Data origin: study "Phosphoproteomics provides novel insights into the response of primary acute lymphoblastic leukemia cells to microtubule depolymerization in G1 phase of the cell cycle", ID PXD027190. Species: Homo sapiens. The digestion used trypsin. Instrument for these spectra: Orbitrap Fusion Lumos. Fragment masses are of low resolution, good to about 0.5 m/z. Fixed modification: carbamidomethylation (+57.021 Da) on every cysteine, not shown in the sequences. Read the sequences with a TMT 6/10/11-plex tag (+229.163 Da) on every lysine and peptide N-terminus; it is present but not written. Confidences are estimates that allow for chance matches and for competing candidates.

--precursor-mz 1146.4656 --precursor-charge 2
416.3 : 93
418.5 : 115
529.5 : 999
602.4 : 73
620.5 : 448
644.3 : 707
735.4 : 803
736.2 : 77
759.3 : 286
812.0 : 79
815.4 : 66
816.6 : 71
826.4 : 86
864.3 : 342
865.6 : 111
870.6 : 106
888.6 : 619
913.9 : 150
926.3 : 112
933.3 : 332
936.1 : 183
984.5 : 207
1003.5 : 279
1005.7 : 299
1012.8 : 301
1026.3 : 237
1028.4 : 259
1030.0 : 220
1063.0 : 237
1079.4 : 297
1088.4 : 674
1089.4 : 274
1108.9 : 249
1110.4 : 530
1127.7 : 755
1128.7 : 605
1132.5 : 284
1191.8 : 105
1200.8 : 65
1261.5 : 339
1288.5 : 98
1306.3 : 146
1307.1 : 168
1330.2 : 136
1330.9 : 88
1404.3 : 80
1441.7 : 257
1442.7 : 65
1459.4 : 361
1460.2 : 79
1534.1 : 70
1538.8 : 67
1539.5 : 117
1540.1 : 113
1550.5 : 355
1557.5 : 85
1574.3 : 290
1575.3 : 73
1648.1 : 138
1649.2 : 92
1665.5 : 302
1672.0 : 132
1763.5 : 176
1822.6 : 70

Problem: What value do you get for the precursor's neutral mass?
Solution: That works out to 2290.917 Da: (m/z − 1.00728) × 2.

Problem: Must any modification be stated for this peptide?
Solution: Yep: phosphorylation on S7.

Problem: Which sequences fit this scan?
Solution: {"TSSDDES(ph)EEDEDDLLQR": "secure, 99%"}

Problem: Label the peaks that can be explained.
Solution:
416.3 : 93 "y3"
418.5 : 115 "b2"
529.5 : 999 "y4"
602.4 : 73 "b4-H2O"
620.5 : 448 "b4"
644.3 : 707 "y5"
735.4 : 803 "b5"
736.2 : 77 "b5 isotope"
759.3 : 286 "y6"
812.0 : 79 "?"
815.4 : 66 "?"
816.6 : 71 "?"
826.4 : 86 "?"
864.3 : 342 "b6"
865.6 : 111 "?"
870.6 : 106 "?"
888.6 : 619 "y7"
913.9 : 150 "?"
926.3 : 112 "?"
933.3 : 332 "b7-H3PO4"
936.1 : 183 "?"
984.5 : 207 "?"
1003.5 : 279 "y8"
1005.7 : 299 "?"
1012.8 : 301 "?"
1026.3 : 237 "?"
1028.4 : 259 "?"
1030.0 : 220 "?"
1063.0 : 237 "?"
1079.4 : 297 "?"
1088.4 : 674 "?"
1089.4 : 274 "?"
1108.9 : 249 "?"
1110.4 : 530 "?"
1127.7 : 755 "?"
1128.7 : 605 "?"
1132.5 : 284 "y9"
1191.8 : 105 "?"
1200.8 : 65 "?"
1261.5 : 339 "y10"
1288.5 : 98 "?"
1306.3 : 146 "?"
1307.1 : 168 "?"
1330.2 : 136 "?"
1330.9 : 88 "?"
1404.3 : 80 "b10"
1441.7 : 257 "?"
1442.7 : 65 "?"
1459.4 : 361 "y12-H3PO4"
1460.2 : 79 "y12-H3PO4 isotope"
1534.1 : 70 "?"
1538.8 : 67 "?"
1539.5 : 117 "?"
1540.1 : 113 "?"
1550.5 : 355 "b12-H3PO4"
1557.5 : 85 "y12"
1574.3 : 290 "?"
1575.3 : 73 "?"
1648.1 : 138 "?"
1649.2 : 92 "?"
1665.5 : 302 "b13-H3PO4"
1672.0 : 132 "?"
1763.5 : 176 "b13"
1822.6 : 70 "?"

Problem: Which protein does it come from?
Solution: U3 small nucleolar RNA-associated protein 18 homolog (UTP18, Q9Y5J1), residues 204 to 220.

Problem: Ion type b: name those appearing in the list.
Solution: b2, b4, b5, b6, b10 and b13.

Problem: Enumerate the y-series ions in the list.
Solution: y3, y4, y5, y6, y7, y8, y9, y10 and y12.